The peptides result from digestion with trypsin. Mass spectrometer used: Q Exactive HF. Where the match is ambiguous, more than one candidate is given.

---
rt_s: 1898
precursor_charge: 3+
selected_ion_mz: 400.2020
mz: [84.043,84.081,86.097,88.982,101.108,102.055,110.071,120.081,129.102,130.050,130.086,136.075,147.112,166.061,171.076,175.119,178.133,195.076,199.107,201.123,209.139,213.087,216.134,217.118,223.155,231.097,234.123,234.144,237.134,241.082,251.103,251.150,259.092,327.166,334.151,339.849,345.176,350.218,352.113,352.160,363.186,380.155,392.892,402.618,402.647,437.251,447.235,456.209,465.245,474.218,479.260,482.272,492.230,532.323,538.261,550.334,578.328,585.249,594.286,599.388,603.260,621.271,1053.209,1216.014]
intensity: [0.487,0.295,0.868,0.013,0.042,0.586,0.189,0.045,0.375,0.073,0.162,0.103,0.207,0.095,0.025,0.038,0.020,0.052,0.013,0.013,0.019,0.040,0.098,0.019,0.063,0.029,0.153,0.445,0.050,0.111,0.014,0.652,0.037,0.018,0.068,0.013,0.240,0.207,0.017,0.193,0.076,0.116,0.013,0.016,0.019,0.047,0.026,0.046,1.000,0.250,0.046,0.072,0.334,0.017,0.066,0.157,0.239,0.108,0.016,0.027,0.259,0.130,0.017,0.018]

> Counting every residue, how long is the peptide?
The peptide has 10 residues.

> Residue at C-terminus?
K, that is, lysine.

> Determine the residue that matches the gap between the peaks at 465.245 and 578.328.
Between the peaks lies a gap of 113.083, matching leucine or isoleucine (L/I), for which the residue mass is 113.084.

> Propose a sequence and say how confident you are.
LHVDIEEESK, secure

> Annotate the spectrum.
imm(E-H2O) 84.04
imm(K-NH3) 84.08
imm(L/I) 86.10
imm(K) 101.11
imm(E) 102.06
imm(H) 110.07
y1-H2O 129.10
y1-NH3 130.09
y1 147.11
internal HV-CO 209.14
y2-H2O 216.13
y2-NH3 217.12
a2 223.16
internal EE-CO 231.10
y2 234.14
internal HV 237.13
internal EE-H2O 241.08
b2 251.15
internal EE 259.09
y3-H2O 345.18
b3 350.22
internal HVD 352.16
y3 363.19
a4 437.25
b4-H2O 447.24
b4 465.25
y4-H2O 474.22
y4 492.23
a5 550.33
b5 578.33
y5-H2O 603.26
y5 621.27

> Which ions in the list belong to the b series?
b2, b3, b4 and b5.

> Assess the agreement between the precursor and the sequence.
By calculation the m/z is 400.2032, which means an error of -3.0 ppm.